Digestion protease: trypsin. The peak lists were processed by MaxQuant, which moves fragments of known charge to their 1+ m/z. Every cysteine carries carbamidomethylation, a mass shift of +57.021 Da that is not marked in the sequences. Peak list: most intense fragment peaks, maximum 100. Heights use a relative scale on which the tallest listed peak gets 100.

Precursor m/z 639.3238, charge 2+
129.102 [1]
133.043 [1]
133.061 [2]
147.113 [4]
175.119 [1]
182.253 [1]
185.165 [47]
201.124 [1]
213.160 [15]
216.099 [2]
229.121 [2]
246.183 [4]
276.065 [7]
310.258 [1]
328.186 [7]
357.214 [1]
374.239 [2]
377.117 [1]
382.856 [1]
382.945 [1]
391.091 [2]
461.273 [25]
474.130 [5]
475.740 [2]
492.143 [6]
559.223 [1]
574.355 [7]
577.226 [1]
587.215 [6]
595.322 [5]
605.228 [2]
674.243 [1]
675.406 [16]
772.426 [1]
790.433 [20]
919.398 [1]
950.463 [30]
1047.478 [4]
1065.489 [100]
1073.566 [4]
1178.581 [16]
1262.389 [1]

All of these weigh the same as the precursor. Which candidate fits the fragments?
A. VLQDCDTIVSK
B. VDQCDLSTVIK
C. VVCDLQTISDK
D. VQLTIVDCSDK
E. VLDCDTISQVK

Option E.

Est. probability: 0.99
Explained peaks: y1-H2O+ 129.102; immonium C(cam) 133.043; y1+ 147.113; a2+ 185.165; int IS 201.124; b2+ 213.160; int SQ 216.099; int LD 229.121; y2+ 246.183; int DC 276.065; b3+ 328.186; y3-NH3+ 357.214; y3+ 374.239; int DCD 391.091; y4+ 461.273; y8++ 475.740; int DCDT 492.143; y5+ 574.355; y6+ 675.406; y7-H2O+ 772.426; y7+ 790.433; y8+ 950.463; y9-H2O+ 1047.478; y9+ 1065.489; y10+ 1178.581